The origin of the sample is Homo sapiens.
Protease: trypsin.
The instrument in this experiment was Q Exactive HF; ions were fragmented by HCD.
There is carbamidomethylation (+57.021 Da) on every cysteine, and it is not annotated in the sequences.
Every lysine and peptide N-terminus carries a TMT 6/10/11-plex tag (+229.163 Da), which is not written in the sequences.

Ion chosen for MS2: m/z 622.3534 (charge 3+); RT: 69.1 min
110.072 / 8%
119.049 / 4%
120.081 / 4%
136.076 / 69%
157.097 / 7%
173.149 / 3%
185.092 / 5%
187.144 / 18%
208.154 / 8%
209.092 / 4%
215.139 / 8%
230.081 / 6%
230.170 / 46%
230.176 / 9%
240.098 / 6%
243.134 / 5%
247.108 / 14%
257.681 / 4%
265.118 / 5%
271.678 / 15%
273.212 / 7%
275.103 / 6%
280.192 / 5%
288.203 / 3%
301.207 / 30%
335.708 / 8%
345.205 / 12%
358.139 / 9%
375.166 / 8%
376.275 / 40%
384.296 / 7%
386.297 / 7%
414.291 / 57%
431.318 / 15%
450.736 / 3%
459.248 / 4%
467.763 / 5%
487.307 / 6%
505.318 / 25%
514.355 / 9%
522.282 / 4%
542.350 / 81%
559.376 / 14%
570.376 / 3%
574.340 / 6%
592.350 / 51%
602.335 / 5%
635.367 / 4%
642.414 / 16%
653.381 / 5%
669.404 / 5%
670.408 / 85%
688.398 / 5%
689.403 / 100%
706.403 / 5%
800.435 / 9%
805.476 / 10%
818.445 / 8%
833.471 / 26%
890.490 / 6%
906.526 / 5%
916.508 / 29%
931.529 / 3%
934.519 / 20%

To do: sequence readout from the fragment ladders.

The precursor at m/z 622.3534, charge 3+, has a neutral mass of 1864.038 Da.

y series from the C-terminal end, starting value H2O + H+ (19.018):
y1 376.275: +357.257 = K(+229.16)
y2 505.318: +129.043 = E
y3 592.350: +87.032 = S
y4 689.403: +97.053 = P
y5 818.445: +129.042 = E
y6 931.529: +113.084 = L/I
Step from the last y ion to MH+: 933.52 = a stretch of undetermined residues

b series, read from the N-terminus, beginning at a proton (1.007):
b1 301.207: +300.200 = A with the terminal +229.16
b2 414.291: +113.084 = L/I
b3 542.350: +128.059 = Q
b4 670.408: +128.058 = Q
b5 833.471: +163.063 = Y
b6 934.519: +101.048 = T

The peptide in the match is ALQQYTLEPSEK, at 1864.035 Da by calculation. Note that the steps do not separate L from I.

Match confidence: 0.99
Ions assigned: 136.076 = Imm-Y; 157.097 = internal PS-CO; 185.092 = internal PS; 187.144 = internal TL-CO; 215.139 = internal TL; 230.170 = cleaved tag; 243.134 = internal LE; 247.108 = internal YT-H2O; 265.118 = internal YT; 273.212 = a1; 301.207 = b1; 345.205 = y4^2; 376.275 = y1; 386.297 = a2; 414.291 = b2; 487.307 = y2-H2O; 505.318 = y2; 514.355 = a3; 522.282 = y11^3; 542.350 = b3; 574.340 = y3-H2O; 592.350 = y3; 642.414 = a4; 653.381 = b4-NH3; 670.408 = b4; 689.403 = y4; 800.435 = y5-H2O; 805.476 = a5; 818.445 = y5; 833.471 = b5; 906.526 = a6; 916.508 = b6-H2O; 931.529 = y6; 934.519 = b6